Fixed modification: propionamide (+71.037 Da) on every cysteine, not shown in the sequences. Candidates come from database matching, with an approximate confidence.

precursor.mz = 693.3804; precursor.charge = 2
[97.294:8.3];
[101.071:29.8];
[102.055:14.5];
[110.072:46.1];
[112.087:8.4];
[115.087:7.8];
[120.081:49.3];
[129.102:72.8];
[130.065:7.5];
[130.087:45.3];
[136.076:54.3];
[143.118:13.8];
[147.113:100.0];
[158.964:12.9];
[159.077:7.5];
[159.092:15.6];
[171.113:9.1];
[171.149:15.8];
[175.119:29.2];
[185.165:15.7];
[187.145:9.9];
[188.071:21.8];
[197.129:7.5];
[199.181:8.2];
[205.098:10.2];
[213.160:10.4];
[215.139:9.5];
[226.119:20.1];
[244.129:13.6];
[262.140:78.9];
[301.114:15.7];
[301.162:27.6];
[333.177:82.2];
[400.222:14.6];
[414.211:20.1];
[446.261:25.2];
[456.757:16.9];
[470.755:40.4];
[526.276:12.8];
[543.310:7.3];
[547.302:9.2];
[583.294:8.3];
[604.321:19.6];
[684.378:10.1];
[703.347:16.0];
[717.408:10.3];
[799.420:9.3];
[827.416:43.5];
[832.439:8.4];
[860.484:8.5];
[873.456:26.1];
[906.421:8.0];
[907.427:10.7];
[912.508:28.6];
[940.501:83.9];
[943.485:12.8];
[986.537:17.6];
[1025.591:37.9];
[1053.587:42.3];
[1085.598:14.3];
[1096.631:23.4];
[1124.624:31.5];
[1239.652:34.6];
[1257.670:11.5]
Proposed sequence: GSRPQGPFLIADK (confidence 0.99)
Elemental formula: C62H100N18O18; Calculated monoisotopic mass: 1384.7463 Da; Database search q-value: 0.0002; Protein match: Matrix metalloproteinase-9 (MMP9, P14780); Location: 547-559; Taxon: Homo sapiens; Residues whose order the peaks leave open: G1-R3, P4-Q5, P7-F8
Ion assignments: 101.071 Imm-Q, 112.087 Imm-R-NH3, 120.081 Imm-F, 129.102 y1-H2O, 130.087 y1-NH3, 147.113 y1, 226.119 internal PQ, 244.129 y2-H2O, 262.140 y2, 301.162 b3, 333.177 y3, 414.211 b8++, 446.261 y4, 470.755 b9++, 526.276 b5, 543.310 y10++, 583.294 b6, 684.378 parent-H2O++, 799.420 a8, 827.416 b8, 860.484 y8, 912.508 a9, 940.501 b9, 1025.591 a10, 1053.587 b10, 1085.598 y10, 1096.631 a11, 1124.624 b11, 1239.652 b12

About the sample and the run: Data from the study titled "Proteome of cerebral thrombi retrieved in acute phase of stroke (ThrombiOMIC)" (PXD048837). Sample from Homo sapiens. The sample: material: cerebral thrombus; clinical group: acute ischemic stroke with large vessel occlusion; treatment: mechanical thrombectomy; extract: gel portion 130-40 kDa, in-gel tryptic digest. The proteins were cleaved with trypsin. Measured on Q Exactive (HCD).